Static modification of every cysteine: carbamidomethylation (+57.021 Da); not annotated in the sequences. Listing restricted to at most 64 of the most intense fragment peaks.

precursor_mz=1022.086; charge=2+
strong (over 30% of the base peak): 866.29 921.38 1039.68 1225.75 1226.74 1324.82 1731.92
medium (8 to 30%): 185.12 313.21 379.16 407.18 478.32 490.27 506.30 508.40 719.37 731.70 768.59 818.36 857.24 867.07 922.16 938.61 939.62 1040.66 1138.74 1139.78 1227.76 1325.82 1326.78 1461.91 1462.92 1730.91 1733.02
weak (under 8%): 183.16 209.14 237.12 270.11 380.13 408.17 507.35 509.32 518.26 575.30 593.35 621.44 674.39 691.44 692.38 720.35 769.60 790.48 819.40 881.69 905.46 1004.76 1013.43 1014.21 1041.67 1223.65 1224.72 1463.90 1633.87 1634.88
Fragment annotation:
y4: 508.40
y5 +L: 621.44
y6 +F: 768.59
y7 +I: 881.69
y8 +G: 938.61
y9 +T: 1039.68
y10 +V: 1138.74
y11 +S: 1225.75
y12 +V: 1324.82
y13 +H: 1461.91
y13++: 731.70
y15 +GD: 1633.87
y16 +P: 1730.91
y16++: 866.29
b3 +IAQ: 313.21
b7: 719.37
b8 +V: 818.36
b9 +S: 905.46
y4-H2O: 490.27
y16-H2O++: 857.24
a7: 691.44
a8: 790.48
y1 or b2: 185.12
y4 isotope: 509.32
b7 isotope: 720.35
y6 isotope: 769.60
b8 isotope: 819.40
y8 isotope: 939.62
y9 isotope: 1040.66
y10 isotope: 1139.78
y11 isotope: 1226.74
y12 isotope: 1325.82
y13 isotope: 1462.92
y15 isotope: 1634.88
Possible identities:
1) IAQPGDHVSVTGIFLPILR(+10) (99%)
Formula: C88[13C]6H153N21[15N]4O25 | Explained intensity: 69% | Cleavages seen: 12 of 18 | Stretches of unproven order: I1-Q3, G5-D6, P16-R19

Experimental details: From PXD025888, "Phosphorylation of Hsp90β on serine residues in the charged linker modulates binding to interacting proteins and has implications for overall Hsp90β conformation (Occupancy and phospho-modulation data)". organism=Homo sapiens. The instrument used was Orbitrap Fusion. Fragment masses are of low resolution, good to about 0.5 m/z.